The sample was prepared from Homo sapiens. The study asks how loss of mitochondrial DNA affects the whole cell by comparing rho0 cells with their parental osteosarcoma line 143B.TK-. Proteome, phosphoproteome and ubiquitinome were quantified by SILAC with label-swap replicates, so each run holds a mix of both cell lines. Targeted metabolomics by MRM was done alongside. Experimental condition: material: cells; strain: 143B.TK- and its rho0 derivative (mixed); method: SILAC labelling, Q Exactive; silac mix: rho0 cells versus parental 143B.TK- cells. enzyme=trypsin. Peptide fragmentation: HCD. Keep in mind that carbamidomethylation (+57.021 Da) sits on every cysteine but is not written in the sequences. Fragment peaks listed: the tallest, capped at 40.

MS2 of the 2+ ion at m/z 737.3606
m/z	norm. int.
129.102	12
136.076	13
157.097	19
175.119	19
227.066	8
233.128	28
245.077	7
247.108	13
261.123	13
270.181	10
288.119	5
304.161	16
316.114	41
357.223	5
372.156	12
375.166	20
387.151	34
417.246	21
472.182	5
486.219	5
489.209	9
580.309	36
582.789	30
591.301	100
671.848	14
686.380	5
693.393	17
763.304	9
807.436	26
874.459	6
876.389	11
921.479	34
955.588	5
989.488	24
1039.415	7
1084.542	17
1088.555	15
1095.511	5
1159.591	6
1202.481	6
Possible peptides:
1) QYPYNNLYLER isolated at M+1 0.85
2) other 0.15
Modified residues: none; Theoretical neutral mass: 1471.7096 Da; Bonds covered: 9 of 10; Taxon: Homo sapiens; Precursor neutral mass: 1472.707 Da (M+1 peak); Order not shown by the fragments: Q1-Y2
Assignments:
- imm Y, 136.076
- y1, 175.119
- int(YP-CO), 233.128
- int(YP), 261.123
- y2, 304.161
- b3-NH3, 372.156
- int(PYN), 375.166
- y3, 417.246
- int(PYNN), 489.209
- y4, 580.309
- y9-NH3^2, 582.789
- y9^2, 591.301
- y5, 693.393
- b6-NH3, 763.304
- y6, 807.436
- b7-NH3, 876.389
- y7, 921.479
- y8, 1084.542